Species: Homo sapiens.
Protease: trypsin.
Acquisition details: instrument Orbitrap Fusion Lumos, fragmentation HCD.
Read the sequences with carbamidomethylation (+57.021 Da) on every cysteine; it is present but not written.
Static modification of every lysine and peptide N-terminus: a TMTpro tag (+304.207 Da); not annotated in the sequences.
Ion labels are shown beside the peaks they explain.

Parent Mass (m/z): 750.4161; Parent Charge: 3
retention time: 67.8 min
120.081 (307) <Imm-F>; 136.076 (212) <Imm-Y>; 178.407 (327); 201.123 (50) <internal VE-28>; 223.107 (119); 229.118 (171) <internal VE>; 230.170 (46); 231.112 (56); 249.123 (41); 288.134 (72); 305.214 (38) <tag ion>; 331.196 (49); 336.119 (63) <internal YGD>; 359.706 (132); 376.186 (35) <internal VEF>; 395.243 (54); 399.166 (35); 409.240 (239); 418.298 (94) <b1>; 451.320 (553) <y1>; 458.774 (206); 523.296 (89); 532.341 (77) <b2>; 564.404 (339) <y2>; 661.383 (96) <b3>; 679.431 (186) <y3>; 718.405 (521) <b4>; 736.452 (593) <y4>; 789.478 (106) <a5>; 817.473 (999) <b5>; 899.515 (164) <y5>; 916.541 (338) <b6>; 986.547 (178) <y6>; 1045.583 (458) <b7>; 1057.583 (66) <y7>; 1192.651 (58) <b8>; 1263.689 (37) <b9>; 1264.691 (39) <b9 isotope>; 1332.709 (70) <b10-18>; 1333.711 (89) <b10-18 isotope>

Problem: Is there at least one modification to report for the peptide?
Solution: No, nothing to report.

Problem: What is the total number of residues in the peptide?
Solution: Residue count: 15.

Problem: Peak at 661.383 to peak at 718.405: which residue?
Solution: The residue matching the gap of 57.022 is glycine (G), residue mass 57.021.

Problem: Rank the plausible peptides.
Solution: {"LNEGVVEFASYGDLK": 0.99}

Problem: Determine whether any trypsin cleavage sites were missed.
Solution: Missed sites: 0.

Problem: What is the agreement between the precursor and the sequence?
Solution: The m/z should be 750.4152 in theory, so the error is +1.3 ppm.